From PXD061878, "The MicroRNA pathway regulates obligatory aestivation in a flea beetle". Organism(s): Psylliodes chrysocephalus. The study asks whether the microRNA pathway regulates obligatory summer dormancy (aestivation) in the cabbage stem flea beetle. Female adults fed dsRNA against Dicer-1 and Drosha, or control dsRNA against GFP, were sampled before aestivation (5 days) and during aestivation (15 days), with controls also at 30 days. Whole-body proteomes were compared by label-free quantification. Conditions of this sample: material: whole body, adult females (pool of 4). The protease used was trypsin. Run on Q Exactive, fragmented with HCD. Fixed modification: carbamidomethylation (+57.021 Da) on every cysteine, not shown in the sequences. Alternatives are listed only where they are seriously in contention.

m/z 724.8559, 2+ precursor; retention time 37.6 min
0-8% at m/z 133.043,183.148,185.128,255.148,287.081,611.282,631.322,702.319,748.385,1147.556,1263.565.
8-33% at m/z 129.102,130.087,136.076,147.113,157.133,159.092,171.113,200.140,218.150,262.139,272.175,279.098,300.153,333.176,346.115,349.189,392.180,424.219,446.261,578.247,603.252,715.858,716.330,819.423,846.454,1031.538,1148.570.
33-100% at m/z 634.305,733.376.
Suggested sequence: IGSCGQIVPGMMAK
Confidence: firm
Modified residues: only the fixed ones | Elemental formula: C60H105N17O18S3 | Bonds covered: 8 of 13 | Source protein: Firefly luciferase (PSYICH_LOCUS8292, A0A9P0CWL5) | Location: 359-372 | Organism: Psylliodes chrysocephalus | Order not shown by the fragments: I1-G2, S3-C4, G5-Q6, P9-M11
Fragment ions: 147.113 y1, 218.150 y2, 349.189 y3, 634.305 y6, 733.376 y7, 846.454 y8, 1031.538 y10, 171.113 b2, 603.252 b6, 716.330 b7, 129.102 y1-H2O, 130.087 y1-NH3, 200.140 y2-H2O, 715.858 precursor-H2O++, 346.115 int. CGQ, 133.043 imm C(cam)